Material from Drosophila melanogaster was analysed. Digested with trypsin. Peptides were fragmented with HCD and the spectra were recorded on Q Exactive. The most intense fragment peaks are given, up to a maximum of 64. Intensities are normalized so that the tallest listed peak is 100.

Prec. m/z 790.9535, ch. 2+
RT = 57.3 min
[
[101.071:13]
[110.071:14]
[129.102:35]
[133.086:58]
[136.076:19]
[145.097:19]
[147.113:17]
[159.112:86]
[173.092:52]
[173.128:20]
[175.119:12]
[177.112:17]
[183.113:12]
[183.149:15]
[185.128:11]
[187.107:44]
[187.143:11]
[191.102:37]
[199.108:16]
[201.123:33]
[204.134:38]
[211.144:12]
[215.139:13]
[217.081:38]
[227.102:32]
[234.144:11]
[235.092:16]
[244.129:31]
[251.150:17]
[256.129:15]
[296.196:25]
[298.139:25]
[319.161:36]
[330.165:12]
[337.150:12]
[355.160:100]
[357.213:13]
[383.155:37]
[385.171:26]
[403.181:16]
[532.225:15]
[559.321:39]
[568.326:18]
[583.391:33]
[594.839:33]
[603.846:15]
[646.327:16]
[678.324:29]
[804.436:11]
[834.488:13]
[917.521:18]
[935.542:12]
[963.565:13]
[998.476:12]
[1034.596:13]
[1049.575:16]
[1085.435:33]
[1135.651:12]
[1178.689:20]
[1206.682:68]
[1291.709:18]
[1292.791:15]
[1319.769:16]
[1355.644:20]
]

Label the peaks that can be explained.
y2-H2O 173.09, a2 173.13, b2-H2O 183.11, y2 191.10, b2 201.12, y3-H2O 244.13, b3-H2O 296.20, int(PGEA) 355.16, y4-H2O 357.21, b11-H2O++ 559.32, b11++ 568.33, b5 583.39, b12-H2O++ 594.84, b12++ 603.85, b9 963.57, b10 1034.60, b11 1135.65, a12 1178.69, b12 1206.68, b13 1319.77

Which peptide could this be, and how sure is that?
VTLIRPPGEATAIATA
Est. probability: 99%

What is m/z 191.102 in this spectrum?
m/z 191.102 is assigned as y2, that is, the last 2 residues (TA), charge 1+.

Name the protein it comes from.
Transcription factor (stwl, Q24156), residues 685 to 700.